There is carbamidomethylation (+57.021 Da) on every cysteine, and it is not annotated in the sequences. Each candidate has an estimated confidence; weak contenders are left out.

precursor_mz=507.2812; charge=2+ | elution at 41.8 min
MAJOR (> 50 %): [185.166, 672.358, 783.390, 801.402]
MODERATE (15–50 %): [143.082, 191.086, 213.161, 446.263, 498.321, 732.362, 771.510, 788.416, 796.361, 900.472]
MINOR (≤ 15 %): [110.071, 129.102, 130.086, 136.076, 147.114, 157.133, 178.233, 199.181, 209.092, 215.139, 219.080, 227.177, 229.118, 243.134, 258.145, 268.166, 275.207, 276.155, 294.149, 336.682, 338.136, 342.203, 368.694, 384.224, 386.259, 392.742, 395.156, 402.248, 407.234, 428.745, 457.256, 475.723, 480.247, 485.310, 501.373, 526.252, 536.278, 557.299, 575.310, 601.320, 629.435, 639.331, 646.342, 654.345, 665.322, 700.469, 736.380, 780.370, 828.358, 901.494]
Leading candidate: LVEPEGLEK (80%); else IVEPEGIEK (20%)
The sequence fits with Ile and with Leu.
Precursor neutral mass: 1012.548 Da
Annotated peaks under the best match: 147.114 = y1; 276.155 = y2; 446.263 = y4; 575.310 = y5; 672.358 = y6; 336.682 = y6(2+); 801.402 = y7; 900.472 = y8; 213.161 = b2; 342.203 = b3; 129.102 = y1-H2O; 130.086 = y1-NH3; 258.145 = y2-H2O; 557.299 = y5-H2O; 654.345 = y6-H2O; 783.390 = y7-H2O; 185.166 = a2; 215.139 = internal LE-CO; 229.118 = internal VE; 243.134 = internal LE; 526.252 = internal PEGLE

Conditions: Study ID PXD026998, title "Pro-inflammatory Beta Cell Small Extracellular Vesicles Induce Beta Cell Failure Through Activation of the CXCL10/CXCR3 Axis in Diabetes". This sample is of Mus musculus origin. Cleavage enzyme: trypsin. Instrument: Orbitrap Fusion Lumos, HCD.